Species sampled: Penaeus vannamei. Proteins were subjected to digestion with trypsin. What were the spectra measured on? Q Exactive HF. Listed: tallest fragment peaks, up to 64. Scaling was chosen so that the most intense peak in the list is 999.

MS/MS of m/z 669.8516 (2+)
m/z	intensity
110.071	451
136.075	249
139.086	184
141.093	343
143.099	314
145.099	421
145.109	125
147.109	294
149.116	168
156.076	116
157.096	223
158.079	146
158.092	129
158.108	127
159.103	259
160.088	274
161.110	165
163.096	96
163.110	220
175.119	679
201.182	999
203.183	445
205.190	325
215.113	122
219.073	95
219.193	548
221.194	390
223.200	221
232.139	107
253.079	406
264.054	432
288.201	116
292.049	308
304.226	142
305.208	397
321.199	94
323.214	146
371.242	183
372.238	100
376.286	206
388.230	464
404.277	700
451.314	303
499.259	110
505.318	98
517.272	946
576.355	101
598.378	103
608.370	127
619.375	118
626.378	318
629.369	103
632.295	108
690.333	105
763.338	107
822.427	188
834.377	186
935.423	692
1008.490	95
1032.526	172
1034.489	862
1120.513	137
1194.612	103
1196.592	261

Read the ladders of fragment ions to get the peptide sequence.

Since the precursor at m/z 669.8516 has charge 2+, its neutral mass is 1337.689 Da.

Beginning at water plus a proton (19.018), read the y ions from the C-terminus:
y1 175.119: +156.101 = R
y2 232.139: +57.020 = G
y? 388.230: +156.091 = a gap, perhaps R, or G + V
y? 517.272: +129.042 = E
y? 632.295: +115.023 = D
y? 763.338: +131.043 = M
y? 834.377: +71.039 = A
y? 935.423: +101.046 = T
From the final y ion to the whole peptide (MH+): 403.27 = V with the terminal +304.21

Reading the b ions from the N-terminus, with a proton (1.007) as the start:
b1 404.277: +403.270 = V with the terminal +304.21
b3 576.355: +172.078 = a gap, perhaps A + T
b5 822.427: +246.072 = a gap, perhaps D + M
b? 1008.490: +186.063 = a gap, perhaps W, or A + D, or E + G
From the last b ion to the whole peptide (MH+, less water): 312.20 = maybe R + R

The complement of y 388.230 lies 57.02 from b 1008.490: G
The complement of y 232.139 lies 99.07 from b 1008.490: V

The match is [iTRAQ8plex]-VTAMDEGVGR (calculated mass 1337.692 Da).

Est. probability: 0.99
Marked peaks: 175.119 = y1, 232.139 = y2, 388.230 = y4, 517.272 = y5, 632.295 = y6, 763.338 = y7, 834.377 = y8, 935.423 = y9, 404.277 = b1, 576.355 = b3, 822.427 = b5, 1008.490 = b7, 158.092 = y1-NH3, 215.113 = y2-NH3, 499.259 = y5-H2O, 376.286 = a1, 305.208 = intact tag